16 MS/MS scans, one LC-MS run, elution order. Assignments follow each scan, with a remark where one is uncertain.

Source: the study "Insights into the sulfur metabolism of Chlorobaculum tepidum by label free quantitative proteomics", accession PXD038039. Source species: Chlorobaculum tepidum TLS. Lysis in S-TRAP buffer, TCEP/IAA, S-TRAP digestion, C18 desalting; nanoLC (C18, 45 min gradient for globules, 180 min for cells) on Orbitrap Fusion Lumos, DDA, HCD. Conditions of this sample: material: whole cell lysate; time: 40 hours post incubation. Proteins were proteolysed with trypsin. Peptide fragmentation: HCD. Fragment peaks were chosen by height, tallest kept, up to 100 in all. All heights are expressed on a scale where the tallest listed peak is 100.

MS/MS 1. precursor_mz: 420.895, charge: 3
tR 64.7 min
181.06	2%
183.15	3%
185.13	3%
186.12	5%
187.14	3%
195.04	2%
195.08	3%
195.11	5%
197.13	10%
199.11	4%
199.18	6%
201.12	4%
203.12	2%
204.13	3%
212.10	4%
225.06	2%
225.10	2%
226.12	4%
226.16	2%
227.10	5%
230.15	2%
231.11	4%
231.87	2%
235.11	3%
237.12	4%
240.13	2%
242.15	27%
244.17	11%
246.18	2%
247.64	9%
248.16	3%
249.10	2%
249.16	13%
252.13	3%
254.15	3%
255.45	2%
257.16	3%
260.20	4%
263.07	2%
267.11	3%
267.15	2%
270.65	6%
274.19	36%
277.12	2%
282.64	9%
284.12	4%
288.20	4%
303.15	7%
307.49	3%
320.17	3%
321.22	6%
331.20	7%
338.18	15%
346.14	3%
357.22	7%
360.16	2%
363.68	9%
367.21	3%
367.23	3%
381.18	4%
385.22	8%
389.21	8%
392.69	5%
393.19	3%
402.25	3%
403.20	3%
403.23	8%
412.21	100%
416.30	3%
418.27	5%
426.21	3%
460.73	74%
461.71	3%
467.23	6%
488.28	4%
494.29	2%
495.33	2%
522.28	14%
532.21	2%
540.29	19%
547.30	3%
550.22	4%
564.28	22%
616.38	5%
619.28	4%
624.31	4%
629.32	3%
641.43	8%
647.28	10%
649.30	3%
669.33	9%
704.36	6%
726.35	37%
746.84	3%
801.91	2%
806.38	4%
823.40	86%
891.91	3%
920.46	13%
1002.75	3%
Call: GIAVPPGEHEVR
ID confidence: 0.99
Fragment annotation: {"274.19": "y(2)", "403.23": "y(3)", "540.29": "y(4)", "270.65": "y(4) 2+", "669.33": "y(5)", "726.35": "y(6)", "363.68": "y(6) 2+", "823.40": "y(7)", "412.21": "y(7) 2+", "920.46": "y(8)", "460.73": "y(8) 2+", "242.15": "b(3)", "257.16": "y(2)-NH3", "385.22": "y(3)-H2O", "522.28": "y(4)-H2O", "806.38": "y(7)-NH3", "403.20": "y(7)-H2O 2+", "185.13": "int(IA)", "195.11": "int(PP)", "197.13": "int(VP)", "249.10": "int(EH-H2O)", "252.13": "int(PPG)", "267.11": "int(EH)", "284.12": "int(PGE)", "381.18": "int(PPGE)", "550.22": "int(PGEHE)", "647.28": "int(PPGEHE)", "649.30": "int(PGEHEV)"}

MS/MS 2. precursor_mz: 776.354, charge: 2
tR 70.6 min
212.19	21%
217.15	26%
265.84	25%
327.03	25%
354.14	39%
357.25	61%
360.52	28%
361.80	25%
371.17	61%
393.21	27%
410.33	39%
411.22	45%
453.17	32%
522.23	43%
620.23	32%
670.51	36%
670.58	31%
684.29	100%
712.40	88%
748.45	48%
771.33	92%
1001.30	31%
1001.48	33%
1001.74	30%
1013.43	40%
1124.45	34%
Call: (pyro)-QVSLQNQSPSEHAGS
ID confidence: 0.90
Fragment annotation: {"371.17": "y(4)", "684.29": "y(7)", "771.33": "y(8)", "1013.43": "y(10)", "411.22": "b(4)", "1124.45": "y(11)-NH3", "393.21": "b(4)-H2O", "354.14": "int(SEH)", "522.23": "int(PSEHA)"}

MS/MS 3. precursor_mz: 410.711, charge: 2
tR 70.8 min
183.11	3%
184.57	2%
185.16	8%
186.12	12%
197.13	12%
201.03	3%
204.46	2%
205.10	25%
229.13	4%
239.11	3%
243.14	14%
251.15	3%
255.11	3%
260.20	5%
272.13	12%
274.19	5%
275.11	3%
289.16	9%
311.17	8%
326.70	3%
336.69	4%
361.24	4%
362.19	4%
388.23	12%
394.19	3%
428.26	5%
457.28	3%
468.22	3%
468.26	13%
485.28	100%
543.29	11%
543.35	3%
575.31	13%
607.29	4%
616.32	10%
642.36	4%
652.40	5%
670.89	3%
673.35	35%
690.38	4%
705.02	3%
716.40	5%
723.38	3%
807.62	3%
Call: FGMPVNR
ID confidence: 0.99
Fragment annotation: {"289.16": "y(2)", "388.23": "y(3)", "485.28": "y(4)", "243.14": "y(4) 2+", "616.32": "y(5)", "673.35": "y(6)", "205.10": "b(2)", "272.13": "y(2)-NH3", "468.26": "y(4)-NH3", "197.13": "int(PV)", "311.17": "int(PVN)"}

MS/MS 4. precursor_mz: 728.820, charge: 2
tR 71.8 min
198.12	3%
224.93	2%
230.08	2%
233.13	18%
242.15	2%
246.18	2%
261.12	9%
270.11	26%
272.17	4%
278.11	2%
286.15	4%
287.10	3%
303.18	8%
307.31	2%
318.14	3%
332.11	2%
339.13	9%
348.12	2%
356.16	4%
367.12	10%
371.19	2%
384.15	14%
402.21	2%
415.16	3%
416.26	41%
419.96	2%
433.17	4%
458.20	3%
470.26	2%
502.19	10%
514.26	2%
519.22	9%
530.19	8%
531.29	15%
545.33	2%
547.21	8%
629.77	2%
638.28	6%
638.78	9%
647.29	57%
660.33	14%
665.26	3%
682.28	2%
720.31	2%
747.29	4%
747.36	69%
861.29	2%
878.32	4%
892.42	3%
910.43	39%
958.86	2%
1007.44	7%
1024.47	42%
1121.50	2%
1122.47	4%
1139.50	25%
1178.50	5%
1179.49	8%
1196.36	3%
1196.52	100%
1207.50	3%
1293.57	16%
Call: YPGDNYSEDLQR
ID confidence: 0.99
Fragment annotation: {"303.18": "y(2)", "416.26": "y(3)", "531.29": "y(4)", "660.33": "y(5)", "747.36": "y(6)", "910.43": "y(7)", "1024.47": "y(8)", "1139.50": "y(9)", "1196.52": "y(10)", "1293.57": "y(11)", "647.29": "y(11) 2+", "261.12": "b(2)", "318.14": "b(3)", "433.17": "b(4)", "547.21": "b(5)", "286.15": "y(2)-NH3", "514.26": "y(4)-NH3", "892.42": "y(7)-H2O", "1007.44": "y(8)-NH3", "1122.47": "y(9)-NH3", "1178.50": "y(10)-H2O", "1179.49": "y(10)-NH3", "638.28": "y(11)-H2O 2+", "638.78": "y(11)-NH3 2+", "415.16": "b(4)-H2O", "530.19": "b(5)-NH3", "233.13": "a(2)", "519.22": "a(5)", "720.31": "precursor-NH3 2+", "230.08": "int(DN)", "242.15": "int(LQ)", "270.11": "int(PGD)", "278.11": "int(NY)", "287.10": "int(GDN)", "332.11": "int(SED)", "384.15": "int(PGDN)"}

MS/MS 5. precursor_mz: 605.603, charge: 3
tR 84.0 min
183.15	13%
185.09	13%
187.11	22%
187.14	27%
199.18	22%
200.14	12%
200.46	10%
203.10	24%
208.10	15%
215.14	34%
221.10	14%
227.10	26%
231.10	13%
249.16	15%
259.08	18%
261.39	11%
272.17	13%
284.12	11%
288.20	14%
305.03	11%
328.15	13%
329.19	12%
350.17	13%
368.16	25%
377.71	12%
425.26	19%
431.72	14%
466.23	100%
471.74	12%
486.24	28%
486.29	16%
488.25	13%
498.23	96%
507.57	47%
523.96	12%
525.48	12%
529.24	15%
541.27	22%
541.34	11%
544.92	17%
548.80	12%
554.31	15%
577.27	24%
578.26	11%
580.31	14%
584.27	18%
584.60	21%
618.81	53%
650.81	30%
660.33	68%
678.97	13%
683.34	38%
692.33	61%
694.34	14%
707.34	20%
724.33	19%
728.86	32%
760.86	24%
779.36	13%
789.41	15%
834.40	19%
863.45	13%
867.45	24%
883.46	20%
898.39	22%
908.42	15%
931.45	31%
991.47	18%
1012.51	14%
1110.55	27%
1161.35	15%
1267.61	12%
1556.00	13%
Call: TEHM(ox)FFGGDRIDAM(ox)R
ID confidence: 0.90
Fragment annotation: {"577.27": "y(10) 2+", "650.81": "y(11) 2+", "724.33": "y(12) 2+", "231.10": "b(2)", "368.16": "b(3)", "329.19": "y(3)-CH4SO", "931.45": "y(8)-H2O", "466.23": "y(8)-H2O 2+", "618.81": "y(11)-CH4SO 2+", "692.33": "y(12)-CH4SO 2+", "203.10": "a(2)", "584.27": "precursor-CH4SO 3+", "584.60": "precursor-CH4SO 3+ iso1"}

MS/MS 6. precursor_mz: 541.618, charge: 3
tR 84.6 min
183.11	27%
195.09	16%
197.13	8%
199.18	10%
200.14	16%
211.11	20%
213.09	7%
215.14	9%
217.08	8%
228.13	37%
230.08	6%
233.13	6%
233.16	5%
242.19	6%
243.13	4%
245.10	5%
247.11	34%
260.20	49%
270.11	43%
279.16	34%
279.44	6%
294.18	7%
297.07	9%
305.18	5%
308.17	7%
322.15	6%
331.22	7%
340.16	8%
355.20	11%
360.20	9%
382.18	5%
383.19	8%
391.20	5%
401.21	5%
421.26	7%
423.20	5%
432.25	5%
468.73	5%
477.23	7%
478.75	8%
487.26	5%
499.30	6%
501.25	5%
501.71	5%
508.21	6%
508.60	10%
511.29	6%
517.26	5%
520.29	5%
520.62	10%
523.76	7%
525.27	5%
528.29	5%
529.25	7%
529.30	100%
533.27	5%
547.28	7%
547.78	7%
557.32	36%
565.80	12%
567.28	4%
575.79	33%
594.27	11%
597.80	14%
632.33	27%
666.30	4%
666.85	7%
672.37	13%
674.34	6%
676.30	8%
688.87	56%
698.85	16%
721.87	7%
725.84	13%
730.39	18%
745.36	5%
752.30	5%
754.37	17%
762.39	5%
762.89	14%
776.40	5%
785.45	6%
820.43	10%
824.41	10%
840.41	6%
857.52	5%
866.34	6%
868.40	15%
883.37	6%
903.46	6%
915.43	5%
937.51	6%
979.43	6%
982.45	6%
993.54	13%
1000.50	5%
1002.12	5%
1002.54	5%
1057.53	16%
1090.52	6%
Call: VM(ox)LIGHLGNDPERR
ID confidence: 0.99
Fragment annotation: {"331.22": "y(2)", "557.32": "y(4)", "279.16": "y(4) 2+", "478.75": "y(8) 2+", "547.28": "y(9) 2+", "575.79": "y(10) 2+", "632.33": "y(11) 2+", "688.87": "y(12) 2+", "762.39": "y(13) 2+", "508.60": "y(13) 3+", "247.11": "b(2)", "360.20": "b(3)", "567.28": "y(10)-NH3 2+", "730.39": "y(13)-CH4SO 2+", "183.11": "b(2)-CH4SO", "1002.54": "b(10)-CH4SO", "520.29": "precursor-CH4SO 3+", "308.17": "int(IGH)", "421.26": "int(LIGH)", "547.78": "y(9) 2+ iso1"}
Probable second peptide in the scan: VQTTHGPM(ox)NIPGDLK (3+), giving b(2) 228.13, y(2) 260.20, y(4) 432.25, y(5) 529.30, b(8) 868.40, y(8) 903.46, b(9) 982.45, y(10) 1057.53

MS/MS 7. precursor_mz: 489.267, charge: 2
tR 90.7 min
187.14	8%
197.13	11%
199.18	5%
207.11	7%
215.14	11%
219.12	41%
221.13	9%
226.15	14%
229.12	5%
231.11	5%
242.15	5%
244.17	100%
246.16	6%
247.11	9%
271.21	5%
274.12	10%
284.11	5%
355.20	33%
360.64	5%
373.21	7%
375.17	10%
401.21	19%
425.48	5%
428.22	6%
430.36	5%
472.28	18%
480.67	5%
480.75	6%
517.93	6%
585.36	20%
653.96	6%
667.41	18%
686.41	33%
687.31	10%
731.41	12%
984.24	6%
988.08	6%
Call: GSFTLVEPK
ID confidence: 0.99
Fragment annotation: {"244.17": "y(2)", "373.21": "y(3)", "472.28": "y(4)", "585.36": "y(5)", "686.41": "y(6)", "226.15": "y(2)-H2O", "355.20": "y(3)-H2O", "274.12": "b(3)-H2O", "375.17": "b(4)-H2O", "480.75": "precursor-NH3 2+", "187.14": "int(TL-CO)", "197.13": "int(TL-H2O)", "215.14": "int(TL)", "229.12": "int(VE)"}

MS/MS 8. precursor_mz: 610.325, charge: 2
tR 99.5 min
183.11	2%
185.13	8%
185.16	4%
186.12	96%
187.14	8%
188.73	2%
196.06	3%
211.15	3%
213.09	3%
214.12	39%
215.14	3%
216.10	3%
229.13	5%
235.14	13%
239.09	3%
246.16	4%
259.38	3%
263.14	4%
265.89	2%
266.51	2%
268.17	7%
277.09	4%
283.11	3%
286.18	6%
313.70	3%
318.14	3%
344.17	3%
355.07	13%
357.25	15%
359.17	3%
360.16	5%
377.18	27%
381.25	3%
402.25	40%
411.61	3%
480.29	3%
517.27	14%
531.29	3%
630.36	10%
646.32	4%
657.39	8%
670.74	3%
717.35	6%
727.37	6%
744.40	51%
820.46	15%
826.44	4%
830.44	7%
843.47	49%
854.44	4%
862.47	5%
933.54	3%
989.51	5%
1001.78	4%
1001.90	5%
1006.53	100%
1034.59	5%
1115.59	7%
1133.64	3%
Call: NVYVNLDGVAR
ID confidence: 0.99
Fragment annotation: {"246.16": "y(2)", "402.25": "y(4)", "517.27": "y(5)", "630.36": "y(6)", "744.40": "y(7)", "843.47": "y(8)", "1006.53": "y(9)", "214.12": "b(2)", "377.18": "b(3)", "229.13": "y(2)-NH3", "727.37": "y(7)-NH3", "826.44": "y(8)-NH3", "989.51": "y(9)-NH3", "359.17": "b(3)-H2O", "360.16": "b(3)-NH3", "186.12": "a(2)", "235.14": "int(VY-CO)", "263.14": "int(VY)"}

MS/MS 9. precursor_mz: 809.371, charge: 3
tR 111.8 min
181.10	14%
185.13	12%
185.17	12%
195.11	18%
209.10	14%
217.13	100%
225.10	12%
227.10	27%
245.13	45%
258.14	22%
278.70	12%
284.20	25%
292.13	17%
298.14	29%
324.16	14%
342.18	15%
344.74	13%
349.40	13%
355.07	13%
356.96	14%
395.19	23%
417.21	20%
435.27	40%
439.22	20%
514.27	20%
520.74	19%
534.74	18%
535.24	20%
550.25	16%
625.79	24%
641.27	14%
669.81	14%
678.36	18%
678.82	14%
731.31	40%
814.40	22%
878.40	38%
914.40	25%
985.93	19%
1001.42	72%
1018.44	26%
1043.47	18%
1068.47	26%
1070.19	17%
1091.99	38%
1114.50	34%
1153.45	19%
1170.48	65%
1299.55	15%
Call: FPPPEAFSSQSHISSMEQYEK
ID confidence: 0.90
Fragment annotation: {"439.22": "y(3)", "914.40": "y(7)", "1001.42": "y(8)", "1114.50": "y(9)", "669.81": "y(11) 2+", "245.13": "b(2)", "342.18": "b(3)", "258.14": "y(2)-H2O", "550.25": "y(4)-NH3", "985.93": "b(18)-NH3 2+", "217.13": "a(2)", "298.14": "int(PEA)", "324.16": "int(PPE)", "395.19": "int(PPEA)"}

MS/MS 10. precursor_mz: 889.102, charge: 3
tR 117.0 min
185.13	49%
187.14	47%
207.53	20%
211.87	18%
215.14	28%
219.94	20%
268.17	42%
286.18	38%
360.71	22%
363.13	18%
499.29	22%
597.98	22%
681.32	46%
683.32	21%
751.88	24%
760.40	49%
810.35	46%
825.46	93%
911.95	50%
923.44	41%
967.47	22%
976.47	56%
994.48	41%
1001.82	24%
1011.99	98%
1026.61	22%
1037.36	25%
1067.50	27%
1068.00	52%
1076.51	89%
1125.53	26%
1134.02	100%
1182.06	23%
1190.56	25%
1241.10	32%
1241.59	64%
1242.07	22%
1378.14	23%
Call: LATLDEAESTDRLQQALETSSSSGR
ID confidence: 0.99
Fragment annotation: {"681.32": "y(7)", "810.35": "y(8)", "923.44": "y(9)", "994.48": "y(10)", "760.40": "y(14) 2+", "911.95": "y(17) 2+", "976.47": "y(18) 2+", "1011.99": "y(19) 2+", "1076.51": "y(20) 2+", "1134.02": "y(21) 2+", "1190.56": "y(22) 2+", "1241.10": "y(23) 2+", "185.13": "b(2)", "286.18": "b(3)", "751.88": "y(14)-NH3 2+", "967.47": "y(18)-H2O 2+", "1067.50": "y(20)-H2O 2+", "1068.00": "y(20)-NH3 2+", "268.17": "b(3)-H2O", "187.14": "int(TL-CO)", "215.14": "int(TL)", "1241.59": "y(23) 2+ iso1"}

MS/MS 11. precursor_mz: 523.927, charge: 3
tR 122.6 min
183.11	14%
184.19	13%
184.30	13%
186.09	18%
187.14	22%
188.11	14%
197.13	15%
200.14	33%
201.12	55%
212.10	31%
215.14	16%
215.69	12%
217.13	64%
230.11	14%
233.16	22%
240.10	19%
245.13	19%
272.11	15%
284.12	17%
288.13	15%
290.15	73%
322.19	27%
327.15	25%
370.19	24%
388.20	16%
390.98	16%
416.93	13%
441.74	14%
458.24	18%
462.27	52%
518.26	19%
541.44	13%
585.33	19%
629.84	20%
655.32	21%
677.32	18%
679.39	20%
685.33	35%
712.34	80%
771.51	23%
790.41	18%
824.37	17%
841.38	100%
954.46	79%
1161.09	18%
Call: SIAGTWLEGHLDDR
ID confidence: 0.99
Fragment annotation: {"290.15": "y(2)", "518.26": "y(4)", "655.32": "y(5)", "712.34": "y(6)", "841.38": "y(7)", "954.46": "y(8)", "685.33": "y(12) 2+", "201.12": "b(2)", "183.11": "b(2)-H2O", "212.10": "int(AGT-H2O)", "230.11": "int(AGT)", "288.13": "int(TW)", "458.24": "int(GTWL)"}

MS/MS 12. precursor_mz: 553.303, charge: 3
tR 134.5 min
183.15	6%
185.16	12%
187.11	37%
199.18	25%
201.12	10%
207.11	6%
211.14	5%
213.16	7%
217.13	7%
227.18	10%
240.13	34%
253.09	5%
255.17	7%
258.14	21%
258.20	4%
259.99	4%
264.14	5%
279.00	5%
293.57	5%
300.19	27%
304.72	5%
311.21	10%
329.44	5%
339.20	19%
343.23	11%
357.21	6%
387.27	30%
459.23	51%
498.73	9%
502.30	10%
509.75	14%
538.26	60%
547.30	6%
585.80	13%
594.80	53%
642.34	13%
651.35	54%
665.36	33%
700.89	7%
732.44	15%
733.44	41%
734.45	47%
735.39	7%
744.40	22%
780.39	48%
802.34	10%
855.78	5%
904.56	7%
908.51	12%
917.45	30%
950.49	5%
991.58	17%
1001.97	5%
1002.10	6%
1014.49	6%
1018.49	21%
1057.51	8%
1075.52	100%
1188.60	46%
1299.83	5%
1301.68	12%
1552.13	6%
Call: GISVIIGTHDYDLVR
ID confidence: 0.99
Fragment annotation: {"387.27": "y(3)", "502.30": "y(4)", "665.36": "y(5)", "780.39": "y(6)", "917.45": "y(7)", "459.23": "y(7) 2+", "1018.49": "y(8)", "509.75": "y(8) 2+", "1075.52": "y(9)", "538.26": "y(9) 2+", "1188.60": "y(10)", "594.80": "y(10) 2+", "1301.68": "y(11)", "651.35": "y(11) 2+", "744.40": "y(13) 2+", "258.14": "b(3)", "357.21": "b(4)", "1057.51": "y(9)-H2O", "585.80": "y(10)-H2O 2+", "642.34": "y(11)-H2O 2+", "735.39": "y(13)-H2O 2+", "240.13": "b(3)-H2O", "339.20": "b(4)-H2O", "547.30": "precursor-H2O 3+", "185.16": "int(VI-CO)", "187.11": "int(SV)", "199.18": "int(II-CO)", "201.12": "int(IS)", "213.16": "int(VI)", "227.18": "int(II)", "253.09": "int(HD)", "300.19": "int(ISV)"}

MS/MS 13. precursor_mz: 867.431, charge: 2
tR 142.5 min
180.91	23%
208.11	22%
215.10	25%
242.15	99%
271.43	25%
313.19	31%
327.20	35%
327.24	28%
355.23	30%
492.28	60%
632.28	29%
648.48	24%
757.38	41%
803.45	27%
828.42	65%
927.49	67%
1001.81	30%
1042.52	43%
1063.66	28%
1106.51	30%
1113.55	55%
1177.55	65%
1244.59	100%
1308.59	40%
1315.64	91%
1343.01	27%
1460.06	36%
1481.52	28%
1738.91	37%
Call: AAVIAMADVAEEIM(ox)QR
ID confidence: 0.90
Fragment annotation: {"1106.51": "y(9)", "1177.55": "y(10)", "1308.59": "y(11)", "242.15": "b(3)", "355.23": "b(4)", "1042.52": "b(11)", "757.38": "y(6)-CH4SO", "828.42": "y(7)-CH4SO", "927.49": "y(8)-CH4SO", "1113.55": "y(10)-CH4SO", "1244.59": "y(11)-CH4SO", "327.24": "a(4)"}

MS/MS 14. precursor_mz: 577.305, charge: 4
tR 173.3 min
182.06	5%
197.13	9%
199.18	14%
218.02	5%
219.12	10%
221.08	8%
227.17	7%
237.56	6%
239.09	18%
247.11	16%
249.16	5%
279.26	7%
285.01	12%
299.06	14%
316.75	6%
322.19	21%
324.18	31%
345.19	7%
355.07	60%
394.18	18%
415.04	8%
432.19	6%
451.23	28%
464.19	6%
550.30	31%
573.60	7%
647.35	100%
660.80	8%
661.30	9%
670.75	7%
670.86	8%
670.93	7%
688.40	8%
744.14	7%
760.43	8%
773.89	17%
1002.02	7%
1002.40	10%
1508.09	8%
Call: LLKGEFAGKDWWDLPVEFR
ID confidence: 0.90
Fragment annotation: {"322.19": "y(2)", "451.23": "y(3)", "550.30": "y(4)", "647.35": "y(5)", "324.18": "y(5) 2+", "760.43": "y(6)", "227.17": "b(2)", "688.40": "b(6)", "773.89": "b(13) 2+", "199.18": "a(2)", "197.13": "int(PV)"}

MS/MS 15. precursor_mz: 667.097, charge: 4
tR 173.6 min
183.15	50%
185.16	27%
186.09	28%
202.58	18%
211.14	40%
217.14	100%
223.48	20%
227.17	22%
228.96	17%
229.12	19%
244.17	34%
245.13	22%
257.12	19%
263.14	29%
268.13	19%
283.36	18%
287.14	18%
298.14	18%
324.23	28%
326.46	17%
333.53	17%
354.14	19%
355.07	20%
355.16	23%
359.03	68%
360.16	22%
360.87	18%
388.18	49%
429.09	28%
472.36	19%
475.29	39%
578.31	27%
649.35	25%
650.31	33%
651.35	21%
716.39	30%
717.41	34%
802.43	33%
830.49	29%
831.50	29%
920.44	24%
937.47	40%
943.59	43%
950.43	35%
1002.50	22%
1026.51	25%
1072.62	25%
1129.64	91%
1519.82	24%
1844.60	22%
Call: MLDEKGEFLTASDVGELLEIAEKK
ID confidence: 0.90
Fragment annotation: {"475.29": "y(4)", "717.41": "y(6)", "830.49": "y(7)", "943.59": "y(8)", "1072.62": "y(9)", "1129.64": "y(10)", "245.13": "b(2)", "360.16": "b(3)", "950.43": "b(8)", "217.14": "a(2)"}

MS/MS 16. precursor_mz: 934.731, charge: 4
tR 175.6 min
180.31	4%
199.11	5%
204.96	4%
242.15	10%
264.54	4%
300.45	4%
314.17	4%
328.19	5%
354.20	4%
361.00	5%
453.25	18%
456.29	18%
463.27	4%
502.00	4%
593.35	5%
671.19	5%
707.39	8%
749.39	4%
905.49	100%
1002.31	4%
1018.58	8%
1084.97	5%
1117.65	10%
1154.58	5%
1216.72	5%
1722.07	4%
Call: LAGM(ox)TGTAETEASEFFEIYKLDVVVIPTNHPIAR
ID confidence: 0.60
Runners-up: anything else, 0.40
Fragment annotation: {"456.29": "y(4)", "593.35": "y(5)", "707.39": "y(6)", "354.20": "y(6) 2+", "905.49": "y(8)", "453.25": "y(8) 2+", "1018.58": "y(9)", "1117.65": "y(10)", "1216.72": "y(11)", "242.15": "b(3)", "199.11": "int(PT)", "314.17": "int(DVV)", "328.19": "int(LDV)"}